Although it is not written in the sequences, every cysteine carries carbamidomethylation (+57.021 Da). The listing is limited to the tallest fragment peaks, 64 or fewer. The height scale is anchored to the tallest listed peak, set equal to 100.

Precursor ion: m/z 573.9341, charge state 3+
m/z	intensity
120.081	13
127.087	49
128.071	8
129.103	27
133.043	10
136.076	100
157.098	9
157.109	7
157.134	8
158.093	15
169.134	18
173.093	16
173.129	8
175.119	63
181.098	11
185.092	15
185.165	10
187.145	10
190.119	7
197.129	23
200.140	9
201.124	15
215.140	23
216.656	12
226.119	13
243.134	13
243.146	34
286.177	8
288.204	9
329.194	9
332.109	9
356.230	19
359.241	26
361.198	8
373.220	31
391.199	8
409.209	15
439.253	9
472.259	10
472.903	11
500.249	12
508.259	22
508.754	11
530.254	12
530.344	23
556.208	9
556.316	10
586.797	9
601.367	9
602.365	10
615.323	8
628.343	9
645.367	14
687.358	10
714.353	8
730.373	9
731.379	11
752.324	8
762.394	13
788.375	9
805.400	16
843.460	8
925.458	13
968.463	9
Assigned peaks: 175.119 [y1]; 373.220 [y3]; 645.367 [y5]; 805.400 [y6]; 968.463 [y7]; 556.208 [b5]; 752.324 [b7]; 157.109 [y1-H2O]; 158.093 [y1-NH3]; 628.343 [y5-NH3]; 788.375 [y6-NH3]; 133.043 [immonium C(cam)]; 136.076 [immonium Y]
Putative peptide: YGYDGPVYCTK(carb)PTR (confidence 0.40)
Observed mass: 1718.780 Da

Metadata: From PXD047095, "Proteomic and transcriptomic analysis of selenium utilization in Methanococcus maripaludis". Sample source (organism): Methanococcus maripaludis. Experimental condition: strain: JJ (DSM 2067); genome: CP026606; material: cells; medium: McSe medium. Proteins were subjected to digestion with trypsin. Instrument used: Q Exactive. Fragmentation used: HCD.